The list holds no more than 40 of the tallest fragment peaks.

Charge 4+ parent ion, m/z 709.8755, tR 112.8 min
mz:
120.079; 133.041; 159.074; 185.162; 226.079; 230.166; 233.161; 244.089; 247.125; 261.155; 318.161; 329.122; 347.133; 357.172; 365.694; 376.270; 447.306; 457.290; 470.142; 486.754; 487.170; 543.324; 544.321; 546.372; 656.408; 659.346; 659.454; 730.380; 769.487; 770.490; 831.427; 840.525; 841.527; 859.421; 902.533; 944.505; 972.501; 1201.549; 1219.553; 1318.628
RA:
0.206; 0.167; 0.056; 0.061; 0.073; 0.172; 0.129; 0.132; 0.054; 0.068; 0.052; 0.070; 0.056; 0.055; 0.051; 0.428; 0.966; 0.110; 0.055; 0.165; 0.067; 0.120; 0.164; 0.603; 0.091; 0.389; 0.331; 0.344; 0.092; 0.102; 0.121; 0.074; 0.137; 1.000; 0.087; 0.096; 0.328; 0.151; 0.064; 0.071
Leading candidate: [TMT6plex]-NLSN[Deamidated]AEIC[Carbamidomethyl]SVFLLDQNELVAK[TMT6plex]
P(correct): 0.98
Formula: C119[13C]8H208N28[15N]2O40S
Monoisotopic mass: 2835.5094 Da
Share of listed intensity explained: 86%
Cleavages seen: 13 of 20
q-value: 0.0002
Neutral mass: 2835.473 Da
Stretches of unproven order: N1-L2, C8-S9, F11-Q15, N16-E17
Matched peaks:
immonium F 120.079
immonium C(cam) 133.041
whole tag 230.166
int FL-CO 233.161
int DQ 244.089
int FL 261.155
int C[Carbamidomethyl]SV-H2O 329.122
int C[Carbamidomethyl]SV 347.133
int LDQ 357.172
y1 376.270
y2 447.306
b2 457.290
int DQNE 487.170
b3 544.321
y3 546.372
b4 659.346
y4 659.454
b5 730.380
y5-H2O 770.490
a6 831.427
b6 859.421
y6 902.533
a7 944.505
b7 972.501
b9-H2O 1201.549
b9 1219.553
b10 1318.628

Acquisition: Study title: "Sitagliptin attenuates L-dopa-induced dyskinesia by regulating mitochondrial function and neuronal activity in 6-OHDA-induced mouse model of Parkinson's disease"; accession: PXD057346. The specimen is from Mus musculus. Sample conditions: run type: fraction series; material: striatum; mixed conditions: vehicle + L-dopa and sitagliptin + L-dopa; fraction: fraction 01. The digesting enzyme was trypsin. Fragmentation by HCD; spectra measured on Orbitrap Exploris 240.